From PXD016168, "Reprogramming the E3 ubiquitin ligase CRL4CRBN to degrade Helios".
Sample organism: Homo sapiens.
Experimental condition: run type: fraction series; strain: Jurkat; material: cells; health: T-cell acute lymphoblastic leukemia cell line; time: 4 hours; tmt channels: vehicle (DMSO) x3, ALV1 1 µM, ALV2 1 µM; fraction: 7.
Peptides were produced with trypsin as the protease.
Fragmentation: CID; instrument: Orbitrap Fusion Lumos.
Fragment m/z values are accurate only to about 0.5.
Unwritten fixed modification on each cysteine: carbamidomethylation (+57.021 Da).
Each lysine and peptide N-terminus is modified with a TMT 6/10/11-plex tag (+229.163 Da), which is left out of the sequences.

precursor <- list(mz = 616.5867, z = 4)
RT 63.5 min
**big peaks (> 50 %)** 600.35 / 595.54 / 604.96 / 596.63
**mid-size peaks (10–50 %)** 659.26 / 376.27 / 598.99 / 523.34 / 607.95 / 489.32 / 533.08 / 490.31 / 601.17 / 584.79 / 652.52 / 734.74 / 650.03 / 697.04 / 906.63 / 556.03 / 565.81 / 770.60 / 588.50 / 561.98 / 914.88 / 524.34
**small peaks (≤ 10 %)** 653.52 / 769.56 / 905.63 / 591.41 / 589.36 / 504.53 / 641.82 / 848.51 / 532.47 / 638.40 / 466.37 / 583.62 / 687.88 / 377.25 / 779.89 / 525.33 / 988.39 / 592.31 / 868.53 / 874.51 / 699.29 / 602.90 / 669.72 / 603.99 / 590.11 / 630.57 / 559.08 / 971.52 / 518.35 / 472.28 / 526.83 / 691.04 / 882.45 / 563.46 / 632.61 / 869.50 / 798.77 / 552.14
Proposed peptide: VLPVMHESHHAQSEYIK (confident)
PTMs: only the fixed ones; Precursor mass error: +1.3 ppm; Share of listed intensity explained: 32%; Bond coverage: 9 of 16; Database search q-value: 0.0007; Protein: Coiled-coil domain-containing protein 77 (CCDC77, Q9BR77); Protein positions: 331-347; Measured neutral mass: 2462.318 Da
Annotated peaks: 376.27: y1, 377.25: y1 isotope, 489.32: y2, 518.35: b7++, 561.98: b8++ or b13+++, 565.81: y12+++, 602.90: y8++, 604.96: b14+++, 630.57: b9++, 638.40: b4, 652.52: y3, 653.52: y3 isotope, 659.26: b15+++, 697.04: b16+++, 734.74: b11++, 769.56: b5, 868.53: y5, 906.63: b6 or b14++